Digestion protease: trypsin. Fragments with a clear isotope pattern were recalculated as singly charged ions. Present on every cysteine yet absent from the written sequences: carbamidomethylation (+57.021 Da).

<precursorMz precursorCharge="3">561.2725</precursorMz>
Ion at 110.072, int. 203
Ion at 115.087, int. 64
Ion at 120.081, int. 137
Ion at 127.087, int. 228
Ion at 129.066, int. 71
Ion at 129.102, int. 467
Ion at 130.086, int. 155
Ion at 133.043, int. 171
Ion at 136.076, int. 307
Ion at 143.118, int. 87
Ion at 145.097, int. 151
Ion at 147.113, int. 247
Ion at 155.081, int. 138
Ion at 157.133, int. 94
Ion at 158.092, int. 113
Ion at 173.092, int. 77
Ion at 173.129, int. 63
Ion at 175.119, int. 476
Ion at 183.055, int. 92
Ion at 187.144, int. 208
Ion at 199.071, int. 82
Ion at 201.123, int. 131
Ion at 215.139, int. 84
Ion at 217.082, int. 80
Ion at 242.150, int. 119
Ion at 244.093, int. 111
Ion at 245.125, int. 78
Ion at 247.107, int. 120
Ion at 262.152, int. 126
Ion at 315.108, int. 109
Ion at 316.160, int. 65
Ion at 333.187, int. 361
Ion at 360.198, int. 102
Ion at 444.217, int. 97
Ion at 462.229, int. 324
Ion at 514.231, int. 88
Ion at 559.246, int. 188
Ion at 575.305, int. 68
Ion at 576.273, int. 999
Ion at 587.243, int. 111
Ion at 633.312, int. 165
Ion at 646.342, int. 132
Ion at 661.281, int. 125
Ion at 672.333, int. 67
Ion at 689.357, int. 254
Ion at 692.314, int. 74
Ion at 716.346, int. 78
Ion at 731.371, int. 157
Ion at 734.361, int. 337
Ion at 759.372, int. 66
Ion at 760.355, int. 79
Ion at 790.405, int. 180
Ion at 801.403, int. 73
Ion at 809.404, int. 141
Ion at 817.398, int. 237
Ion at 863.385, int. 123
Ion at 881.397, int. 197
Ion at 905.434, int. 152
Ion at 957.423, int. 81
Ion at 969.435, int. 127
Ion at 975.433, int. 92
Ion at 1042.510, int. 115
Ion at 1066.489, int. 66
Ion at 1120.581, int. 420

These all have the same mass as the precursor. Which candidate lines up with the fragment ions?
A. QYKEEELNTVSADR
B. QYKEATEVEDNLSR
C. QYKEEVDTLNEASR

Select C (QYKEEVDTLNEASR). Matches among the b and y ions: 1 for A, 2 for B and 8 for C.

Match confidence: 0.99
Labelled peaks:
mz,ion
576.273,y5
175.119,y1
333.187,y3
462.229,y4
136.076,Y immonium
689.357,y6
559.246,y5-17
790.405,y7
905.434,y8
262.152,y2
661.281,b5-17
158.092,y1-17
444.217,y4-18
975.433,b8-18
760.355,b6-17
245.125,y2-17
672.333,y6-17
759.372,b6-18
316.160,y3-17